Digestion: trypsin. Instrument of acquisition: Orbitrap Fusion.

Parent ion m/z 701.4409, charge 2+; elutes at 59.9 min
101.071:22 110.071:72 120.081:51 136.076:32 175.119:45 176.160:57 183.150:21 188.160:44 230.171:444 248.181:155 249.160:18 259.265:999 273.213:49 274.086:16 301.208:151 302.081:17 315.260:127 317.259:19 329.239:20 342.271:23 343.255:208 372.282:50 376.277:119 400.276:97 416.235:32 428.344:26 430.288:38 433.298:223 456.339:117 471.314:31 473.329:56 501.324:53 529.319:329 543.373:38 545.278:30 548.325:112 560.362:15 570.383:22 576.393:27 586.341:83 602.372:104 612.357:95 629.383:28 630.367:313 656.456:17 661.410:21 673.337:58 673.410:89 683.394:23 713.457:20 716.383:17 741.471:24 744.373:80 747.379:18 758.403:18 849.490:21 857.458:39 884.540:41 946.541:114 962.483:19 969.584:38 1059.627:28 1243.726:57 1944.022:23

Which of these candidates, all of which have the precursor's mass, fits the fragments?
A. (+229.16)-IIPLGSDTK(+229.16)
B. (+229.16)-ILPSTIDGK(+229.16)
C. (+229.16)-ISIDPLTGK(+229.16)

It is B, (+229.16)-ILPSTIDGK(+229.16).

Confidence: 99%
Ions assigned: whole tag = 230.171; a1 = 315.260; b1 = 343.255; y1 = 376.277; a2 = 428.344; y2 = 433.298; b2 = 456.339; y3 = 548.325; y4 = 661.410; b5 = 741.471; y6 = 849.490; y7 = 946.541; b7 = 969.584; y8 = 1059.627